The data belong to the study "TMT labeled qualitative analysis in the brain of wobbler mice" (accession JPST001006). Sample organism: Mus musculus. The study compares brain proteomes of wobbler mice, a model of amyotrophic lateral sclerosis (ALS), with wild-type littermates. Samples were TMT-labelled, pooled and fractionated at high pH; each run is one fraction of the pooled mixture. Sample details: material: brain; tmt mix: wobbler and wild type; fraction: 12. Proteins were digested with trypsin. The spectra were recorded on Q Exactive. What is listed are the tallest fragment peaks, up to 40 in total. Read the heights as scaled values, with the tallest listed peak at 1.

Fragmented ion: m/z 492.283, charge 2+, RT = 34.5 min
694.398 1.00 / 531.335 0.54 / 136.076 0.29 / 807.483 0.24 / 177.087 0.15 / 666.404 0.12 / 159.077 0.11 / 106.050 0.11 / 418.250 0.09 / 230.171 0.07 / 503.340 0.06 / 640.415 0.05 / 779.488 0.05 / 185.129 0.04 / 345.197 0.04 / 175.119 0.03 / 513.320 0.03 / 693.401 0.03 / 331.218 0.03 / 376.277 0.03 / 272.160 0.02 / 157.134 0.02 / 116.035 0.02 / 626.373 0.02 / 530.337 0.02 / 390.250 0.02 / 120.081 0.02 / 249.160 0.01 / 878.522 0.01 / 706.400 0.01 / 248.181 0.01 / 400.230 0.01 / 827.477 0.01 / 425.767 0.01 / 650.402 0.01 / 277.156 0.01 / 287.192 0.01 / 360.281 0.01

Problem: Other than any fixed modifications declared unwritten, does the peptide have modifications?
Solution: Yes, modified as follows: a TMT 6/10/11-plex tag on the N-terminus.

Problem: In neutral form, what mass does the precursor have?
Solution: From (m/z − 1.00728) × 2 we get 982.551 Da.

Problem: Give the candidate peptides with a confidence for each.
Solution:
1. [+229.1629]-TSLYLAS [99%]

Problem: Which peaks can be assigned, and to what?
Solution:
106.050 y1 +S
177.087 y2 +A
331.218 b1 +[+229.1629]-T
418.250 b2 +S
531.335 b3 +L
694.398 b4 +Y
807.483 b5 +L
878.522 b6 +A
159.077 y2-H2O
272.160 y3-H2O
513.320 b3-H2O
503.340 a3
666.404 a4
779.488 a5
157.134 int(LA-CO)
185.129 int(LA)
249.160 int(LY-CO)
277.156 int(LY)
136.076 Y immonium
230.171 intact tag

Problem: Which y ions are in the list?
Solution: y1 and y2.

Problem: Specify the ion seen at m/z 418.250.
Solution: The ion b2 accounts for m/z 418.250: the first 2 residues (TS), charge 1+.